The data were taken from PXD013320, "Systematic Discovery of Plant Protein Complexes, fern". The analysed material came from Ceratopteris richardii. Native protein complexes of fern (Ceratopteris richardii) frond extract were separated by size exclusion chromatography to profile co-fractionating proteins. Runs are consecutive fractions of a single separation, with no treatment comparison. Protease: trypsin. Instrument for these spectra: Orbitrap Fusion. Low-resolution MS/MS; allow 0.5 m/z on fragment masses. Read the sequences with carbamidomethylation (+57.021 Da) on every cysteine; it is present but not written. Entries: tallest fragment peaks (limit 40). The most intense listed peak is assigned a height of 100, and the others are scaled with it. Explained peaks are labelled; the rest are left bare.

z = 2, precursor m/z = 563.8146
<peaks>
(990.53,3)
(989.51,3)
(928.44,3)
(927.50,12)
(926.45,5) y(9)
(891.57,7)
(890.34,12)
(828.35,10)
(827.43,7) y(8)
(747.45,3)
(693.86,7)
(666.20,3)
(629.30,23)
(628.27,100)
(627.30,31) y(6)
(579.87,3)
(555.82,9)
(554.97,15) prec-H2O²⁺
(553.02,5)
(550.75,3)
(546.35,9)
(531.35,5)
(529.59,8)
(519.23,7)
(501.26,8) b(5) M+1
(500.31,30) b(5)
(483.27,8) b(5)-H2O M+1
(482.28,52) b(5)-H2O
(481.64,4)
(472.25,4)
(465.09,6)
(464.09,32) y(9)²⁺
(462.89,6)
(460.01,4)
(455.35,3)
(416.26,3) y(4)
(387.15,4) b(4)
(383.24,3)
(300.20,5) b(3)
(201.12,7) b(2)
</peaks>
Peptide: TVVSIPNGPSR - firm, 99%
Modifications: none
Calculated mass: 1125.6142 Da
Precursor error: +0.4 ppm
Explained intensity: 44%
Cleavages seen: 5 of 10
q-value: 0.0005
Residues the ladder does not order: T1-V2, P6-N7, G8-R11